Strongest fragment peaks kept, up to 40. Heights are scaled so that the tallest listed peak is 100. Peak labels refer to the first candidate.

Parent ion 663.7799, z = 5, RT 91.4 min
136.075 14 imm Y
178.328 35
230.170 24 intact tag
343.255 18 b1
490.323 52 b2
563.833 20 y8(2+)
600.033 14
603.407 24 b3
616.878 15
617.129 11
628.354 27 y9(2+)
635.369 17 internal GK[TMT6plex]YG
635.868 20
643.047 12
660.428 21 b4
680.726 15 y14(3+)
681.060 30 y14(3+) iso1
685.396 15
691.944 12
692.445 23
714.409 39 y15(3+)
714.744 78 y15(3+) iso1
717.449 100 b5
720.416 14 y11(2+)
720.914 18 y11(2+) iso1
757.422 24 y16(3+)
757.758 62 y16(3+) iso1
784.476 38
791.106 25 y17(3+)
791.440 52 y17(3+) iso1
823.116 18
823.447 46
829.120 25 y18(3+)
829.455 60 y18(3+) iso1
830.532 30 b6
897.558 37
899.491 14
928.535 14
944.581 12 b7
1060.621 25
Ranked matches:
1. [TMT6plex]-LFIGGLNTETNEK[TMT6plex]ALEAVFGK[TMT6plex]YGR | 99%
PTMs: a TMT 6/10/11-plex tag on the N-terminus, a TMT 6/10/11-plex tag on K13 and a TMT 6/10/11-plex tag on K21
Chemical formula: C143[13C]12H247N34[15N]3O42
Mass error: -0.4 ppm
Intensity explained: 70%
Bond coverage: 13 of 23
Species: Homo sapiens
Neutral mass: 3313.863 Da
Residues whose order the peaks leave open: N11-K13, A14-L15, A17-R24

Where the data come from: The sample comes from Homo sapiens. Protease used: trypsin. Instrument and fragmentation method: Orbitrap Fusion Lumos, HCD.